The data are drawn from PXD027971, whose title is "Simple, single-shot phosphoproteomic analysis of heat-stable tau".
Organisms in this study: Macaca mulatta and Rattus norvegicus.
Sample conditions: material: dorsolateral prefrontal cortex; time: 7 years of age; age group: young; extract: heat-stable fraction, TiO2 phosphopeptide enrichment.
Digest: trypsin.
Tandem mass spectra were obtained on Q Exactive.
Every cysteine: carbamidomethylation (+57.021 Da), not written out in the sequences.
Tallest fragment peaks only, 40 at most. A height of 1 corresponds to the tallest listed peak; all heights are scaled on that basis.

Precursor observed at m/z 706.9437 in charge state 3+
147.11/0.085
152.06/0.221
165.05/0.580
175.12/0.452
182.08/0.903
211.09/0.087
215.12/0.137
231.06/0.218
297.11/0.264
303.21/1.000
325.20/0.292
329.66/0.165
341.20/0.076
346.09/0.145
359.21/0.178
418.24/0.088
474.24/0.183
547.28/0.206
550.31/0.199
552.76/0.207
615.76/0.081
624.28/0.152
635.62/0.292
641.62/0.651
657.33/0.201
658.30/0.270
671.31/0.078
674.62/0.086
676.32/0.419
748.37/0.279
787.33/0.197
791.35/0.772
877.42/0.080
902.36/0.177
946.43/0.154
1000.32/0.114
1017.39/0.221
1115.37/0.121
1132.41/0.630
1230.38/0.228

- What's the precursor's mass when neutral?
  Take the m/z, subtract 1.00728, multiply what remains by 3, and you get 2117.809 Da.

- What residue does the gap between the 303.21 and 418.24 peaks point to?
  The gap is 115.03, which matches aspartate (D), residue mass 115.03.

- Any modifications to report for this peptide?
  Yes. To be listed: phosphorylation on S6 and phosphorylation on S9.

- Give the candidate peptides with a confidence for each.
    APRPQS[Phospho]EES[Phospho]WDEEDKR (prob. 99%)

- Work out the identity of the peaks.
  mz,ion
175.12,y1
303.21,y2
325.20,b3
329.66,y5-H2O++
418.24,y3
547.28,y4
550.31,b5
676.32,y5
748.37,b7-H3PO4
791.35,y6
877.42,b8-H3PO4

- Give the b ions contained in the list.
  b3 and b5.

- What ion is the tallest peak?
  The ion y2 gives the peak at m/z 303.21; it corresponds to the last 2 residues (KR), charge 1+.